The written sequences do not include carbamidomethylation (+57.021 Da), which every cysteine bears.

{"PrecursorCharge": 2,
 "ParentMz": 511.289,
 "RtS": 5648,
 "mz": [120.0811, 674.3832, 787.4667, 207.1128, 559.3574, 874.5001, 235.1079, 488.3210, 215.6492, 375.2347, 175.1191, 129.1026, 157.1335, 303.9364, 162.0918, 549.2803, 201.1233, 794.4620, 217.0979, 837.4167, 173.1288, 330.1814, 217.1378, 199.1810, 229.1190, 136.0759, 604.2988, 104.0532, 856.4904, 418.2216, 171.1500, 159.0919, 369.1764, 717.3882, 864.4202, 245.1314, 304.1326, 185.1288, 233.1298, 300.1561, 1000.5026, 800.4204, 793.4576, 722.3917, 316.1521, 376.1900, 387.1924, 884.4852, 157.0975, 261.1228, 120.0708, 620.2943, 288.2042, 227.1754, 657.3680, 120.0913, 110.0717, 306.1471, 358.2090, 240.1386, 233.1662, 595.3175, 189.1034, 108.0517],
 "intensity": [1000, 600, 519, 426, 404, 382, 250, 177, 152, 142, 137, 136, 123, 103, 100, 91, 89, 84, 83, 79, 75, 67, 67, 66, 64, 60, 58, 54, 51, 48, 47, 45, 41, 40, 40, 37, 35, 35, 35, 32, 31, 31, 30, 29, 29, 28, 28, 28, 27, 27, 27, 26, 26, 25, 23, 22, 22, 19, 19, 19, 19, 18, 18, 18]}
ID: FSLDALSLR, 0.99
Formula: C46H76N12O14
Intensity explained: 71%
Bond coverage: 8 of 8
Source protein: Cytoplasmic dynein 1 light intermediate chain 1 (Dync1li1, Q8R1Q8)
Neutral mass: 1020.563 Da
Fragment assignments:
ion	m/z
y1	175.1191
y2	288.2042
y3	375.2347
y4	488.3210
y5	559.3574
y6	674.3832
y7	787.4667
y8	874.5001
b2	235.1079
y3-NH3	358.2090
y8-H2O	856.4904
b2-H2O	217.0979
b3-H2O	330.1814
a2	207.1128
AL-CO internal	157.1335
SL-CO internal	173.1288
AL internal	185.1288
SL internal	201.1233
LD internal	229.1190
LDA internal	300.1561
SLD internal	316.1521
imm. F	120.0811

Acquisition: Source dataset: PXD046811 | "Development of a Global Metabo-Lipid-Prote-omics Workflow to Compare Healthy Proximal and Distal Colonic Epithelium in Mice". This one is from Mus musculus. Conditions of this sample: genotype: wild type; health: healthy. Cleavage enzyme: trypsin. Acquired on Q Exactive HF-X with HCD.